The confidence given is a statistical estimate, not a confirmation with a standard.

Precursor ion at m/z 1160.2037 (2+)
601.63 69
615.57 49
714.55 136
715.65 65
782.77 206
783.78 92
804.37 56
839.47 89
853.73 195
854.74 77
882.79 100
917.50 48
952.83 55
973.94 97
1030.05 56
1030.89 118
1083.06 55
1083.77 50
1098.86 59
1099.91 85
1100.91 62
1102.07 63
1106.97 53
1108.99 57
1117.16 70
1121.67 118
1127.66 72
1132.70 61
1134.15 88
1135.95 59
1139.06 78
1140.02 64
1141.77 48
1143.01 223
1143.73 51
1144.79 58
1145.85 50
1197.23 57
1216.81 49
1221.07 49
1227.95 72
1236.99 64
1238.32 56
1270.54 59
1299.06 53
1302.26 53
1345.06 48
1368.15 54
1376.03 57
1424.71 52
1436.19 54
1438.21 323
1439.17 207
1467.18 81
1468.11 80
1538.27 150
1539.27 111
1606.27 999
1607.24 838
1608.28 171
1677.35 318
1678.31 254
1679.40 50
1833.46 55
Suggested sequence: FILLGVAPAPLQFVAPNILLGR
ID confidence: 0.99
Runners-up: nothing close
Mods: none; Molecular formula: C113H183N27O25; Explained intensity: 64%; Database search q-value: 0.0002; Protein: Cinnamyl alcohol dehydrogenase (CAD1-1, D8S6F1); Residues: 271-292; Species: Selaginella moellendorffii
Fragment matches: 615.57 [a6]; 714.55 [b7]; 715.65 [b7 M+1]; 782.77 [y7]; 839.47 [y16^2]; 853.73 [y8]; 882.79 [b9]; 917.50 [y18^2]; 952.83 [y9]; 973.94 [y19^2]; 1099.91 [y10]; 1100.91 [y10 M+1]; 1221.07 [b12]; 1227.95 [y11]; 1368.15 [b13]; 1438.21 [y13]; 1439.17 [y13 M+1]; 1467.18 [b14]; 1468.11 [b14 M+1]; 1538.27 [b15]; 1539.27 [b15 M+1]; 1606.27 [y15]; 1607.24 [y15 M+1]; 1677.35 [y16]; 1678.31 [y16 M+1]; 1833.46 [y18]

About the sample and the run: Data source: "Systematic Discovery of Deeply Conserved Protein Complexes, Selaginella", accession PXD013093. The biological source of the sample is Selaginella moellendorffii. Conditions of this sample: run type: fraction series; material: green tissue; extract: native protein extract, size exclusion chromatography; fraction: SEC fraction 23. Peptides were produced with trypsin as the protease. The instrument used was Orbitrap Fusion Lumos. Fragment tolerance: 0.5 m/z.